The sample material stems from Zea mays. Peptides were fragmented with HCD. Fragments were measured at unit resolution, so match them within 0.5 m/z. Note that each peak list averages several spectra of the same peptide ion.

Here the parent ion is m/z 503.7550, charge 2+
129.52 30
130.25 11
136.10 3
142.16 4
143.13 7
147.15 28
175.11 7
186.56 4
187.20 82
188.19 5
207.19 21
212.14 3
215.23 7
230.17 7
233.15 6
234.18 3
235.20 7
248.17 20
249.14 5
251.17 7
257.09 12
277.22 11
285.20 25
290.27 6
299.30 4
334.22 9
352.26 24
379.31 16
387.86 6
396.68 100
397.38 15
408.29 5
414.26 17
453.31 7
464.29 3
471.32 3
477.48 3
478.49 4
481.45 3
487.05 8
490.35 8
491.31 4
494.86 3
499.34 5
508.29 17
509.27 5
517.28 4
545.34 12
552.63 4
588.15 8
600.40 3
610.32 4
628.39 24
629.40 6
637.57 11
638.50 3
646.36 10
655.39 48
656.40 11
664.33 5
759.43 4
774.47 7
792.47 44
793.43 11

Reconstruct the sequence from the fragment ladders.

Neutral mass 1005.495 Da (precursor m/z 503.7550, 2+).

From the C-terminus, the y series, with water plus one proton (19.018) as its origin:
y1 147.15: +128.13 = K/Q
y2 248.17: +101.02 = T
y3 379.31: +131.14 = M
y4 508.29: +128.98 = E
y5 655.39: +147.10 = F
y6 792.47: +137.08 = H
Interval from the last y ion to the full peptide (MH+): 214.03 = a mass that would fit D + V, or L/I + T

Stepping through the b ions from the N-terminus, beginning from a proton (1.007):
b2 215.23: +214.22 = a mass that would fit D + V, or L/I + T
b3 352.26: +137.03 = H
b4 499.34: +147.08 = F
b5 628.39: +129.05 = E
b6 759.43: +131.04 = M
Taking water and the last b ion from MH+ leaves 229.06 = a mass that would fit D + N, or K/Q + T

These steps get as far as <214.22>HFEMT(K/Q), leaving the gaps open.

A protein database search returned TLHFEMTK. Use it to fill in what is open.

The gap of 214.22 is TL, calculated 214.132.
Calculated mass 1005.495 Da; observed 1005.495 Da.

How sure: 0.99
Fragment assignments:
mz,ion
396.68,y6++
187.20,a2
655.39,y5
792.47,y6
147.15,y1
628.39,b5
352.26,b3
248.17,y2
508.29,y4
379.31,y3
130.25,y1-NH3
656.40,y5 13C
793.43,y6 13C
334.22,b3-H2O
490.35,y4-H2O
215.23,b2
453.31,y7++
230.17,y2-H2O
774.47,y6-H2O
629.40,b5 13C
509.27,y4 13C
499.34,b4
759.43,b6
610.32,b5-H2O
471.32,a4
600.40,a5